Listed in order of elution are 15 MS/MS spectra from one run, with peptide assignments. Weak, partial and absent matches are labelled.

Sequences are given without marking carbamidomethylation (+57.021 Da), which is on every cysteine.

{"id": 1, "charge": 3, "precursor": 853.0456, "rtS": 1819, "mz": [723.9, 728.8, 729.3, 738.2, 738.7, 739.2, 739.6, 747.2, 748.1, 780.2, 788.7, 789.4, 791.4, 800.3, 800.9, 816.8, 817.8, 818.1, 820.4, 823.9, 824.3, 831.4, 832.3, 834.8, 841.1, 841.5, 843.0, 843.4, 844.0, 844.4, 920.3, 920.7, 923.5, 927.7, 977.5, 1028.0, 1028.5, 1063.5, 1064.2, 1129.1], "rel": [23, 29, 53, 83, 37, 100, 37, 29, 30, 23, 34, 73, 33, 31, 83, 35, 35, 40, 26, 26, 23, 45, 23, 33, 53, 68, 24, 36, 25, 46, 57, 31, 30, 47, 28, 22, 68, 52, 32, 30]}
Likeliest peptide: SPDMATDAANHDRNGNGELGATGER selected as M+1
Probability: 90%
Modified residues: none
Fragment annotation:
789.4	b8
823.9	y24 3+
834.8	b16 2+
920.3	y18 2+
927.7	b18 2+
977.5	y19 2+
1028.5	y20 2+
1063.5	y21 2+
1129.1	y22 2+

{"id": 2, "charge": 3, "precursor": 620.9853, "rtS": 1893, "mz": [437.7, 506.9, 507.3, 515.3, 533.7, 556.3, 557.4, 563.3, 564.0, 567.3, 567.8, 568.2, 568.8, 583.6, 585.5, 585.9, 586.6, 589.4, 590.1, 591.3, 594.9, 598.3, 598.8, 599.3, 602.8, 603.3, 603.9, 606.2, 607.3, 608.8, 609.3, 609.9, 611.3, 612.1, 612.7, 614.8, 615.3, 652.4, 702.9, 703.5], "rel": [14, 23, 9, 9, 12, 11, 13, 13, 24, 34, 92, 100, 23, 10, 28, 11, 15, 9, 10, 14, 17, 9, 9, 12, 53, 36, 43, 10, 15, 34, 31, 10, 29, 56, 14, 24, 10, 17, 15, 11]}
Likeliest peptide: QPETTTEAEAPSLTTKR selected as M+1
Probability: 40%
Runners-up: CGILAVLGCVDNSQAKR [10%]
Fragment annotation under the best match:
557.4	b5
652.4	y12 2+
702.9	y13 2+

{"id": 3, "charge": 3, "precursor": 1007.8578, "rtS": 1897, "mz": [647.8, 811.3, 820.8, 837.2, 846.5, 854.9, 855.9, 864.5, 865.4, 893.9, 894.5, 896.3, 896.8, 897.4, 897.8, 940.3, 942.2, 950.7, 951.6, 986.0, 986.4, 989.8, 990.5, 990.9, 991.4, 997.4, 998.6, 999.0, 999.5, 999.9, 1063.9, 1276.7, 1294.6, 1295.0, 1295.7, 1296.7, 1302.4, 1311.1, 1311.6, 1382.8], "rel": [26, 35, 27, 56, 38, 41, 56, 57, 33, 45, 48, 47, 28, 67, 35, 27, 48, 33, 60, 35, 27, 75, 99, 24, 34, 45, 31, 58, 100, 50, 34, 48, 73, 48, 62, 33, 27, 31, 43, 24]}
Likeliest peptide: KQQQQRPATTVAGASSSPAETPSVAAAPQR selected as M+1
Probability: 55%
Fragment annotation:
647.8	y13 2+
820.8	b16 2+
894.5	b7
896.3	y9
997.4	y10
1063.9	y23 2+
1294.6	y13
1311.6	b27 2+
1382.8	y28 2+

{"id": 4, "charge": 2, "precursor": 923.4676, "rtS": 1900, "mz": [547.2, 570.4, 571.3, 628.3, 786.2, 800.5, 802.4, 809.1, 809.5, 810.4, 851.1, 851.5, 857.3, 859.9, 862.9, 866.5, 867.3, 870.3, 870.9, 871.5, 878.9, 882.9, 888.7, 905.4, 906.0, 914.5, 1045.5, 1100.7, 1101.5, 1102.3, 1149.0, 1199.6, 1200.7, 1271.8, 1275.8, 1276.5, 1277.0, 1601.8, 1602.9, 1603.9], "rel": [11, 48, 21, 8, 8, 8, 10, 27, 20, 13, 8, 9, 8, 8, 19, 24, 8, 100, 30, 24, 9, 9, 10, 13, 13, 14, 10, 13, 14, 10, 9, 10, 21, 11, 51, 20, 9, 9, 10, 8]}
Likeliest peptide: SGETSLAVGKTEDPTQPK selected as M+1
Probability: 90%
Modified residues: none
Fragment annotation:
570.4	y5
571.3	y5 M+1
628.3	b7-H2O
802.4	b9
851.1	y16 2+
870.9	y17-H2O 2+
1100.7	y10
1199.6	y11
1275.8	b13
1601.8	b16
1602.9	b16 M+1

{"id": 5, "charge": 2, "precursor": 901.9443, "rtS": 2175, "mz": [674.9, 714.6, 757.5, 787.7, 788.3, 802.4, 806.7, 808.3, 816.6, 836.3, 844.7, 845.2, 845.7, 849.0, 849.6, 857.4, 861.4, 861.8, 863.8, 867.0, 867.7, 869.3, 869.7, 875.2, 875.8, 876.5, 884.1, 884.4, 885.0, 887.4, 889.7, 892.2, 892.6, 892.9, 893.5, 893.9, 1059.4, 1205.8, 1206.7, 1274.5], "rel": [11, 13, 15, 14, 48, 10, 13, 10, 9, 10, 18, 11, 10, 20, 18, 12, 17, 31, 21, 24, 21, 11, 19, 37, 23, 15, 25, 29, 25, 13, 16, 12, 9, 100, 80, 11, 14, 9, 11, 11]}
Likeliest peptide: QAGGAIVM(+15.99)DADATSTLHK selected as M+1
Probability: 50%
Fragment annotation:
757.5	y7
892.6	p-H2O 2+

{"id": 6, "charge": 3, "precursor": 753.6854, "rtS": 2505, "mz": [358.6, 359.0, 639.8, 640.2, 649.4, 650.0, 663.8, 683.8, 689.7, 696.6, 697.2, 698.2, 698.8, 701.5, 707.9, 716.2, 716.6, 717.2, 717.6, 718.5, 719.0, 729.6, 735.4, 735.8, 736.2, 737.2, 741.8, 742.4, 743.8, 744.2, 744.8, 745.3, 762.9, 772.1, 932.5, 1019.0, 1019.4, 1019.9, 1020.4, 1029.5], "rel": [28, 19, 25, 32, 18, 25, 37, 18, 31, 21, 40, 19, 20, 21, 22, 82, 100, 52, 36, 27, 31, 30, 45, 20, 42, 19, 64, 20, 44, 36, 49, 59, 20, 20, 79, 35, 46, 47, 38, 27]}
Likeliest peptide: unidentified

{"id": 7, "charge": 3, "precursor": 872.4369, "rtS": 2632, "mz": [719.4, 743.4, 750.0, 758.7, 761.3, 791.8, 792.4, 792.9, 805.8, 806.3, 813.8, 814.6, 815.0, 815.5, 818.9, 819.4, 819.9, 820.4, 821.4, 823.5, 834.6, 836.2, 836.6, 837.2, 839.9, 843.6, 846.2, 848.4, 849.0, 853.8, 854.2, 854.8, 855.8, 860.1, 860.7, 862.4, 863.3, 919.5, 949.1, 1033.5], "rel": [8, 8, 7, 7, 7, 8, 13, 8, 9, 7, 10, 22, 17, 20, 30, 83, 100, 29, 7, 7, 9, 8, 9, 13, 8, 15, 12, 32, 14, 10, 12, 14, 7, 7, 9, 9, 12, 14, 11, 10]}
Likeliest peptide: GDQYLKDRLENIHIAESGPSESR selected as M+1
Probability: 55%
Fragment annotation:
719.4	y7
819.9	y15 2+
848.4	y8
919.5	y9

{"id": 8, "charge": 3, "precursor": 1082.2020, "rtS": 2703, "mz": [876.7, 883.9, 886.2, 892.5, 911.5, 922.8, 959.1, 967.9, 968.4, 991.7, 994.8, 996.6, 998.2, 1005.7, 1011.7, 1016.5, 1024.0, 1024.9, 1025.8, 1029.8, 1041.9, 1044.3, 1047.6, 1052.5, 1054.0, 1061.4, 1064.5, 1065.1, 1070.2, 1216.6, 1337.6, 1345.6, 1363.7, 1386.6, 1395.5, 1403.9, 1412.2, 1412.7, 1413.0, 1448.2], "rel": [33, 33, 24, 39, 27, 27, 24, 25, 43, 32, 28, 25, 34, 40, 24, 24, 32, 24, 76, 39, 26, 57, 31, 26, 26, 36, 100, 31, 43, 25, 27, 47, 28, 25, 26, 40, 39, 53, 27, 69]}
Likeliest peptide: ESPAAVQTSSDVKVAENGSVAKPVTGDVVANGC selected as M+1
Probability: 55%
Runners-up: ESPAAVQTSSDVKVAEN(+0.98)GSVAKPVTGDVVANGC [25%]
Fragment annotation under the best match:
886.2	b18 2+
892.5	y9
922.8	y19 2+
991.7	y10
1216.6	y12
1345.6	y27 2+
1386.6	y14
1412.7	b29 2+
1448.2	b30 2+

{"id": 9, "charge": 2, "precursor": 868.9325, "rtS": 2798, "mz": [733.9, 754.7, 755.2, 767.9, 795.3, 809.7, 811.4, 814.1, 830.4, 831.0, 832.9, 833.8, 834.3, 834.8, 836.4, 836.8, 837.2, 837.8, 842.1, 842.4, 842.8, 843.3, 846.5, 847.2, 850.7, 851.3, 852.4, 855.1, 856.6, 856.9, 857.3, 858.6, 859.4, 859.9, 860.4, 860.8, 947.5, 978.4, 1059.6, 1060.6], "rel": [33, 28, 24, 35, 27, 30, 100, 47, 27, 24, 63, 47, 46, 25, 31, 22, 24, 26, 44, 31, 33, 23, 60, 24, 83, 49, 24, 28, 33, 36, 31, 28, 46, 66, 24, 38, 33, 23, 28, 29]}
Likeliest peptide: NSMSEKLANDIDTAVK selected as M+1
Probability: 45%
Fragment annotation:
859.4	p-H2O 2+
1059.6	y10

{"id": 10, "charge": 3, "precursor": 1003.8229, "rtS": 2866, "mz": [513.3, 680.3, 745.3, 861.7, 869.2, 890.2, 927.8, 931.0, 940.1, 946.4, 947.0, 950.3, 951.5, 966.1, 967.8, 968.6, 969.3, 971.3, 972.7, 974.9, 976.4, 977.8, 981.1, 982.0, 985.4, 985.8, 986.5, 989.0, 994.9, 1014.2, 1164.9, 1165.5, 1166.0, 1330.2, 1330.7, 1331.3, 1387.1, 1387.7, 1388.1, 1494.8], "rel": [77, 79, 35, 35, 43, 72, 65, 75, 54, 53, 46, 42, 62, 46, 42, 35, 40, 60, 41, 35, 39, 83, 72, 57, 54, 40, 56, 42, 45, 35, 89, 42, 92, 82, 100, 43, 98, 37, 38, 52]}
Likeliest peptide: VHLSGGEPAFDNYDTSGPQNVNAHIGLAK selected as M+1
Probability: 50%
Runners-up: VHLSGGEPAFDN(+0.98)YDTSGPQNVNAHIGLAK [10%]
Fragment annotation under the best match:
680.3	b7
950.3	y18 2+
1165.5	y22 2+
1330.2	y26 2+
1387.7	b13

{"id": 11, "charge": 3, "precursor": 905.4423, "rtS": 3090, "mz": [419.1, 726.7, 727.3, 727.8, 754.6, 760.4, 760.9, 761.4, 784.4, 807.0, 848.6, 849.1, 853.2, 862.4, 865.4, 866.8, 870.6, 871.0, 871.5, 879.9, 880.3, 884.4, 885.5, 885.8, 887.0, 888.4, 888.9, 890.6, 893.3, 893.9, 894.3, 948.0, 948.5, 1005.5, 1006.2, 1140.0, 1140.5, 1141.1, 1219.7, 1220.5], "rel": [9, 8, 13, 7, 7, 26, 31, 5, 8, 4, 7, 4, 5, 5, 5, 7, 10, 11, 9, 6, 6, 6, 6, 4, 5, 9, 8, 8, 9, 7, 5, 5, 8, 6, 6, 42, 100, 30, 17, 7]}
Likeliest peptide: NSQDTWSQGGSLPSPTPNQITTPTAK selected as M+1
Probability: 55%
Fragment annotation:
727.3	y14 2+
871.0	b17 2+
948.5	y19 2+
1140.5	b22-H2O 2+

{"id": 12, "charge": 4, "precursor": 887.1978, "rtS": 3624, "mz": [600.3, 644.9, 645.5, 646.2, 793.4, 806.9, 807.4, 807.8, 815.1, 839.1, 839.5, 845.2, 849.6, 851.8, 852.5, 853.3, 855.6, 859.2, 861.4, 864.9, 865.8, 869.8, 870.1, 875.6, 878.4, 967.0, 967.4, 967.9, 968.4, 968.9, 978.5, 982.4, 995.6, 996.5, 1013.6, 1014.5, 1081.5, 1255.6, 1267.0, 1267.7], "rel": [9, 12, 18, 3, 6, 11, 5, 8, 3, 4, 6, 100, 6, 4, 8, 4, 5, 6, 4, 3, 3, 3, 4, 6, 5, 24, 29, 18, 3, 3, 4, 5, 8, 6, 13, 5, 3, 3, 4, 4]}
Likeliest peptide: LSLSSLGGNAIPQFNIPNGAGTVAGEHPYGEHPSR selected as M+1
Probability: 55%
Fragment annotation:
845.2	y7 or y24 3+
855.6	b17 2+
861.4	y17 2+
967.0	y19 2+
995.6	b11-H2O
1013.6	b11
1014.5	b11 M+1

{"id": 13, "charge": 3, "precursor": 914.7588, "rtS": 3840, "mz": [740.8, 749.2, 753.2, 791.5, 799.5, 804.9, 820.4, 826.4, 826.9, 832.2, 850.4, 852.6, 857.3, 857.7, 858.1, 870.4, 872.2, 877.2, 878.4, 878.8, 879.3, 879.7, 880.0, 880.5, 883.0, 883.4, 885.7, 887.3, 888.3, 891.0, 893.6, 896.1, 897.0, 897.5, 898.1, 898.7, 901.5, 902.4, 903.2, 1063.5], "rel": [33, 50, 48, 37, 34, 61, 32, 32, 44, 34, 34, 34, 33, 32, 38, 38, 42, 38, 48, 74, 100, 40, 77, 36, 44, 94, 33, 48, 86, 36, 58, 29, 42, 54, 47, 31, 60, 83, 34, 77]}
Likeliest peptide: LADCSSTDPEVSEIFIVEGDSAGGSAK selected as M+1
Probability: 60%
Fragment annotation:
749.2	y9
826.4	b15 2+
878.4	y10
883.0	b16 2+
898.1	y18 2+

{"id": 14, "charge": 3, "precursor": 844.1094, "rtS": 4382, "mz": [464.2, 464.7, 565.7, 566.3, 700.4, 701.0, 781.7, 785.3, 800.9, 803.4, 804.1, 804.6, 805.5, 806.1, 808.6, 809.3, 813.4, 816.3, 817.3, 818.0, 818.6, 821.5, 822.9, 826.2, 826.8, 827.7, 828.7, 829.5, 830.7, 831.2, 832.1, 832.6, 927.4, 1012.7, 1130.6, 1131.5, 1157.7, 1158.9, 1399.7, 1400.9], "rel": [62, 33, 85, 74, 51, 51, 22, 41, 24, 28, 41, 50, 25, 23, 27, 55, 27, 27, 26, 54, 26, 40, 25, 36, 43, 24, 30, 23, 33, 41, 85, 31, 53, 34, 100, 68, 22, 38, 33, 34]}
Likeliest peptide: not identified

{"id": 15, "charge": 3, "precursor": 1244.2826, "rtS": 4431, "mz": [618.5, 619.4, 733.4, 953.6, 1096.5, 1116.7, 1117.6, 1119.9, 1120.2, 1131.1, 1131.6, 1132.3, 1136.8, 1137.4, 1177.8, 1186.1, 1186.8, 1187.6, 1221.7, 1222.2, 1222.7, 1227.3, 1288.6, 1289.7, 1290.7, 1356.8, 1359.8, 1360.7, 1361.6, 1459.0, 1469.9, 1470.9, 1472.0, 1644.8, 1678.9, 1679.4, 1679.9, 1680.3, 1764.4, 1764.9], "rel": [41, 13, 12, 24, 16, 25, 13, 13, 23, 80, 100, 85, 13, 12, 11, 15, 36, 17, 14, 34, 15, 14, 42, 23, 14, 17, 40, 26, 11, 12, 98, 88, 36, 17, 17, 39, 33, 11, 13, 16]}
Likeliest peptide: IFLPDGLLDRSEIPEYLN(+0.98)GEVAGDYGYDPFGLGK
Probability: 40%
Runners-up: IFLPDGLLDRSEIPEYLNGEVAGDYGYDPFGLGK selected as M+1 [35%]
Fragment annotation under the best match:
618.5	y6
619.4	y6 M+1
733.4	y7
953.6	y9
1116.7	y10
1117.6	y10 M+1
1120.2	y31 3+
1131.6	y21 2+
1137.4	b20 2+
1177.8	b21-H2O 2+
1186.8	b21 2+
1222.2	b22 2+
1288.6	y12
1289.7	y12 M+1
1356.8	b12
1359.8	y13
1360.7	y13 M+1
1469.9	b13
1470.9	b13 M+1
1644.8	y16
1679.4	y31 2+ or b30 2+
1764.4	b32 2+

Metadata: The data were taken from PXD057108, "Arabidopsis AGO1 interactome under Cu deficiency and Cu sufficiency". The sample was obtained from Arabidopsis thaliana. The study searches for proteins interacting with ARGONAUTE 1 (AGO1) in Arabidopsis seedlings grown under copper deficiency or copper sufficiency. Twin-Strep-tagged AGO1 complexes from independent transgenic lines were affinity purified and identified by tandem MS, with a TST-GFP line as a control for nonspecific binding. Sample details: strain: Col-0; material: seedlings; time: 12 days growth; extract: Strep-Tactin affinity purification of TST-AGO1 complexes. The sample was digested using trypsin. Acquisition details: instrument Orbitrap Fusion, fragmentation CID. Fragment tolerance: 0.5 m/z.